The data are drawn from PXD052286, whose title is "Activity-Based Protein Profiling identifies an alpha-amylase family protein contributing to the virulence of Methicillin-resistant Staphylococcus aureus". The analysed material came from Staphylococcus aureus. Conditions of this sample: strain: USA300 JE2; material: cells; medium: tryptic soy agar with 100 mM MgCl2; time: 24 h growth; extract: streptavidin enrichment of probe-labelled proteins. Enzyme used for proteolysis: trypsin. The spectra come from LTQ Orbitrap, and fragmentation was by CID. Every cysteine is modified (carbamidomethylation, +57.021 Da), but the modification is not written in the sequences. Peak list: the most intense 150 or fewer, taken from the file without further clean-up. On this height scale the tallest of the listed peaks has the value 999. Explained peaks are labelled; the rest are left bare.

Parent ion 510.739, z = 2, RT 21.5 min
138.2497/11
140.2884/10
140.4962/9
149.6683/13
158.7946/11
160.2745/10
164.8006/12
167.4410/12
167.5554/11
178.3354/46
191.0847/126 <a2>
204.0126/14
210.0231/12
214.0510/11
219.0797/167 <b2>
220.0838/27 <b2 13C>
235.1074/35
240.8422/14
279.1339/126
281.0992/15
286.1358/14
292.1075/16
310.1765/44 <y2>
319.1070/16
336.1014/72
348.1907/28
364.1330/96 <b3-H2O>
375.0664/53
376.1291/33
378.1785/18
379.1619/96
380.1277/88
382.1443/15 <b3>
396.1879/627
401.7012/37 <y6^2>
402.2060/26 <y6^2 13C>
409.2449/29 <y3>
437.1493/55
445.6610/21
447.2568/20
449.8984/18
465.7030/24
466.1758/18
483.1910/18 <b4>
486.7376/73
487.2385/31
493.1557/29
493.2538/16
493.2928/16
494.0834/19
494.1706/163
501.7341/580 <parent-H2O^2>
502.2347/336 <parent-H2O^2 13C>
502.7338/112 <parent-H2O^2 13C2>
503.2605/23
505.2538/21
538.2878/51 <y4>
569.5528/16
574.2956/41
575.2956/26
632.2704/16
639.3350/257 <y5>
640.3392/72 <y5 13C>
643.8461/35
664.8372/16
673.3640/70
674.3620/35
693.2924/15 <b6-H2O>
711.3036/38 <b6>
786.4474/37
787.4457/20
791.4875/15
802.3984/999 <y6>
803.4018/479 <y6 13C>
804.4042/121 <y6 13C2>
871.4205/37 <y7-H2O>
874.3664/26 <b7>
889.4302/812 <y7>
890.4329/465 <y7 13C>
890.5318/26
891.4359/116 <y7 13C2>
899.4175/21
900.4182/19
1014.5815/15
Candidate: MSYTEVYK - 0.99
PTMs: none; Formula: C46H69N9O15S; Calculated monoisotopic mass: 1019.4634 Da; Matched intensity: 68%; Backbone bonds with an ion: 7 of 7; Species: Staphylococcus aureus